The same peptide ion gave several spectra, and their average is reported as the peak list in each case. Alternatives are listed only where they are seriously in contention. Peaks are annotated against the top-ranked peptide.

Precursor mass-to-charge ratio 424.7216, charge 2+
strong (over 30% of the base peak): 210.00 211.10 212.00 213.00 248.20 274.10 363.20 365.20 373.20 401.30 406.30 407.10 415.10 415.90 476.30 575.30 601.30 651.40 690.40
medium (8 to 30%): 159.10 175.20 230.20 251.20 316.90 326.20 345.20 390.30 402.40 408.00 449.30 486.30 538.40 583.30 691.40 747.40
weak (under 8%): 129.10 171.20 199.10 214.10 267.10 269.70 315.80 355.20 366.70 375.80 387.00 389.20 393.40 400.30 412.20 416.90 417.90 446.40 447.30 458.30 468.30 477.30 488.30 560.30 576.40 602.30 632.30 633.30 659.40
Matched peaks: 129.10: y_1-18, 159.10: b_2, 230.20: y_2-18, 248.20: y_2, 274.10: b_3, 345.20: y_3-18 or a_4, 355.20: b_4-18, 363.20: y_3, 373.20: b_4, 415.90: parent-18^2, 468.30: b_5-18, 476.30: y_4, 477.30: y_4 M+1, 486.30: b_5, 575.30: y_5, 576.40: y_5 M+1, 583.30: b_6-18, 601.30: b_6, 602.30: b_6 M+1, 690.40: y_6, 691.40: y_6 M+1, 747.40: y_7
Peptide matches:
  TGDVIDTK (99%)
Monoisotopic mass: 847.4287 Da
Matched intensity: 48%
Backbone bonds with an ion: 6 of 7
Residues the ladder does not order: T7-K8

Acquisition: The sample is from Rattus norvegicus. Fragmentation mode: CID. Fragment m/z values are accurate only to about 0.5.